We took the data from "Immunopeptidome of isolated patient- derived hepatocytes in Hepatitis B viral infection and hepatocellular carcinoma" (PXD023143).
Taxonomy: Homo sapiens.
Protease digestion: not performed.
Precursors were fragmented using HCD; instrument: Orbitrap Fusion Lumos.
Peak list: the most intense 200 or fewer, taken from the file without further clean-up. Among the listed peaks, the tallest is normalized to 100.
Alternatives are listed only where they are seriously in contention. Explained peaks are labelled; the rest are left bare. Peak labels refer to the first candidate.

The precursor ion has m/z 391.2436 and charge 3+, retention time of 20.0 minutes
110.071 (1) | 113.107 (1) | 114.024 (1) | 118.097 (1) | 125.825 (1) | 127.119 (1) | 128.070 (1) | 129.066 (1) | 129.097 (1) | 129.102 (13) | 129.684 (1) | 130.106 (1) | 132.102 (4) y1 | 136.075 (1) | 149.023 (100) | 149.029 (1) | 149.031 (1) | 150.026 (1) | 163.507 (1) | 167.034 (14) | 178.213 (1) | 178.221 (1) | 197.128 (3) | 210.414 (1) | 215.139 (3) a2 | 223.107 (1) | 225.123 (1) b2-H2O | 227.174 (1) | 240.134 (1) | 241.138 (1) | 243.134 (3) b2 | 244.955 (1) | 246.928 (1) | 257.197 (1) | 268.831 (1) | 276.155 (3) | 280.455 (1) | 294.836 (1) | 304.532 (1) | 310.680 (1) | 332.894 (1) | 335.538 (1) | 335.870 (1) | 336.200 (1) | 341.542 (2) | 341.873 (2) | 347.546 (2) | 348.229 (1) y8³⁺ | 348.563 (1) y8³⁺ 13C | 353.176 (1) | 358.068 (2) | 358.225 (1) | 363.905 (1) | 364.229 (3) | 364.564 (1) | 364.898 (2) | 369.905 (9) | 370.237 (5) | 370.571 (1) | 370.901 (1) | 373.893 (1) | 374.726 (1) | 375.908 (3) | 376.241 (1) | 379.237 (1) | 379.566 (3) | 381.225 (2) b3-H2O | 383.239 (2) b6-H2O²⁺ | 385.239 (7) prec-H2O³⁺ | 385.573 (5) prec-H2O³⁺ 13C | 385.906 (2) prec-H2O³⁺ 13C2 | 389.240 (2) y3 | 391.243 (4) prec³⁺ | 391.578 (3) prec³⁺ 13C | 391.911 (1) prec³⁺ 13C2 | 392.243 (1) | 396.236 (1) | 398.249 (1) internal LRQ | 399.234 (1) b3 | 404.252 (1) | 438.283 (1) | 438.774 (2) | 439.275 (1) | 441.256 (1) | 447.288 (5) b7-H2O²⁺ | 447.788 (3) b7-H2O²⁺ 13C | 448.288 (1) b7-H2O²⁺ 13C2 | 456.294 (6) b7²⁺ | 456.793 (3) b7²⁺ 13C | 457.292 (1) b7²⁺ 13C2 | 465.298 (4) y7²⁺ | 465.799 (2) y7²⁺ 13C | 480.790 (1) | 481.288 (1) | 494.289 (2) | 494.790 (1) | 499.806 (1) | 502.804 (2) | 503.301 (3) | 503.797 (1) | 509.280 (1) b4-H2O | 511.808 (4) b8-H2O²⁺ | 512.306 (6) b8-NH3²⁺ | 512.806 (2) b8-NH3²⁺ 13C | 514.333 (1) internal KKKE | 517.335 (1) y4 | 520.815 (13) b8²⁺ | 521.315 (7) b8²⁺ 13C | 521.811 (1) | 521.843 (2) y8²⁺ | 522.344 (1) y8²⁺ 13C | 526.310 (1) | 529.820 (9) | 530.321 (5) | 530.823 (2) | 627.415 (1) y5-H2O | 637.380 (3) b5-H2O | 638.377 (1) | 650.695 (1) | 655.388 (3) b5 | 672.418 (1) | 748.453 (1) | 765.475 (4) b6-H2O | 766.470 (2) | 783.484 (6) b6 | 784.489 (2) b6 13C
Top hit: ELRQKKKEL
Match probability: 99%
Alternative assignments: n/a
Precursor mass error: +0.4 ppm
Bond coverage: 7 of 8
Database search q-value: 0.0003
Measured neutral mass: 1170.709 Da
Order not shown by the fragments: Q4-K5